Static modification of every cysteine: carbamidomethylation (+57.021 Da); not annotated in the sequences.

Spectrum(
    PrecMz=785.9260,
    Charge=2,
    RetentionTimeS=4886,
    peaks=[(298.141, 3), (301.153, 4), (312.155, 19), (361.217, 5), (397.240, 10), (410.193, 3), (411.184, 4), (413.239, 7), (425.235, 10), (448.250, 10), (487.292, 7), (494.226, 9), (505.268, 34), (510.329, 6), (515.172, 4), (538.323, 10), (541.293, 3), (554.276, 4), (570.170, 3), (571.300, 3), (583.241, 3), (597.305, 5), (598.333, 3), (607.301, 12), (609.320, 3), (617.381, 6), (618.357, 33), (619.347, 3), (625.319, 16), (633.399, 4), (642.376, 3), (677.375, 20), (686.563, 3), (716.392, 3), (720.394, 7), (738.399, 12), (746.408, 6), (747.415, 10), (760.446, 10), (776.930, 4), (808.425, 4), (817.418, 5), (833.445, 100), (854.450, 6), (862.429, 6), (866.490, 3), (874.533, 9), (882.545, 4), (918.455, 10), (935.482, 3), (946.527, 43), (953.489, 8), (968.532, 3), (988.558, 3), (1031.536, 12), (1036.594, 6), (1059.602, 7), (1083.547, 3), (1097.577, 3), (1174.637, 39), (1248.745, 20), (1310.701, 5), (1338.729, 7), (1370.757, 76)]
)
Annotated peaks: 361.217 (y3) | 448.250 (y4) | 505.268 (y5) | 618.357 (y6) | 746.408 (y7) | 833.445 (y8) | 946.527 (y9) | 1059.602 (y10) | 1174.637 (y11) | 1370.757 (y13) | 298.141 (b3) | 625.319 (b6) | 738.399 (b7) | 953.489 (b9) | 677.375 (y13-NH3²⁺) | 494.226 (b5-H2O) | 607.301 (b6-H2O) | 720.394 (b7-H2O) | 935.482 (b9-H2O) | 312.155 (internal-PVD) | 425.235 (internal-PVDL) | 538.323 (internal-PVDLL)
Candidate: EAPVDLLSQIGSSVR
Confidence: near certain
Precursor error: +0.8 ppm; Matched intensity: 68%; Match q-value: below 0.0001; Protein's organism: Bos taurus; Order not shown by the fragments: E1-A2, S13-R15

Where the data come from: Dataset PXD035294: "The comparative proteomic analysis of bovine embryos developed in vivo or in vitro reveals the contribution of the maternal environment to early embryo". The sample material stems from Bos taurus. The study compares the proteome of bovine embryos developed in vivo (recovered from superovulated, inseminated donors) with embryos produced in vitro, to assess the maternal contribution to early development. Pools of 4 grade-1 embryos at five stages (4-6 cell, 8-12 cell, morula, compact morula, blastocyst) were analysed by label-free quantitative nanoLC-MS/MS, with 3-4 pools per origin and stage. Conditions of this sample: material: pool of 4 embryos; time: 4-6 cell stage. Cleaved with trypsin. The instrument in this experiment was timsTOF.